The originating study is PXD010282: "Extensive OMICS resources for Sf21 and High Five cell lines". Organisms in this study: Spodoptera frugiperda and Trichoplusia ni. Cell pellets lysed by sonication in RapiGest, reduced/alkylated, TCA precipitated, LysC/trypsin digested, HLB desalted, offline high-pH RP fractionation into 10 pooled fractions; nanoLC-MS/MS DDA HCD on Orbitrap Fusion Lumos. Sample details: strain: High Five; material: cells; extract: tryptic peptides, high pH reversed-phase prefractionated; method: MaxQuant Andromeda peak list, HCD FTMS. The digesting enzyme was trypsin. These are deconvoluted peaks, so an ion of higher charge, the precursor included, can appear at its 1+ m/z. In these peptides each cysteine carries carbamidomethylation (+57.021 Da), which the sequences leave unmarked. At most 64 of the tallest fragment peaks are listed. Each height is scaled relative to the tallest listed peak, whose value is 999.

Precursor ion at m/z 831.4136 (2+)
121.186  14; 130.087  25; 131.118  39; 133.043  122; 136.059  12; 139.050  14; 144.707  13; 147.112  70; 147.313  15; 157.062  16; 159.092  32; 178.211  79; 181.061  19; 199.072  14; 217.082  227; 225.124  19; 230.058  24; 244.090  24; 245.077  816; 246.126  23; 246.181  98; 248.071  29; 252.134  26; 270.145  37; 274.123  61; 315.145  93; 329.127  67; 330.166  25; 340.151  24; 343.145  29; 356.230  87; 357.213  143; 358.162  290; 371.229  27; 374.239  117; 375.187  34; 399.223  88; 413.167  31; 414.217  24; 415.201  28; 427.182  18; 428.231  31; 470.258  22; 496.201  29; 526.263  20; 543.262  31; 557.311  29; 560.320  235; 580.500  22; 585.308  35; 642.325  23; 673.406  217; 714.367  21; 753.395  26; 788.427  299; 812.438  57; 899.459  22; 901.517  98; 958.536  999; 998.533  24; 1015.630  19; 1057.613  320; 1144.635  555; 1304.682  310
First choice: DELCSVGLDLWQVK (prob. 99%)
Calculated monoisotopic mass: 1660.8131 Da; Backbone bonds with an ion: 12 of 13; Source protein: Calreticulin (LOC113502294, A0A7E5WGW4); Protein's organism: Trichoplusia ni; Neutral mass: 1660.813 Da; Order not fixed by the main ion series: D1-E2
Annotation: y(1) = 147.11; y(2) = 246.18; y(3) = 374.24; y(4) = 560.32; y(5) = 673.41; y(6) = 788.43; y(7) = 901.52; y(8) = 958.54; y(9) = 1057.61; y(10) = 1144.64; y(11) = 1304.68; b(2) = 245.08; b(3) = 358.16; y(1)-NH3 = 130.09; y(3)-H2O = 356.23; y(3)-NH3 = 357.21; b(3)-H2O = 340.15; a(2) = 217.08; a(3) = 330.17; internal CS-H2O = 230.06; internal LC-CO = 246.13; internal CS = 248.07; internal LC = 274.12; internal WQ = 315.15; internal GLDL = 399.22; internal WQV = 414.22; internal DLW = 415.20; internal LWQ = 428.23; immonium C(cam) = 133.04; immonium W = 159.09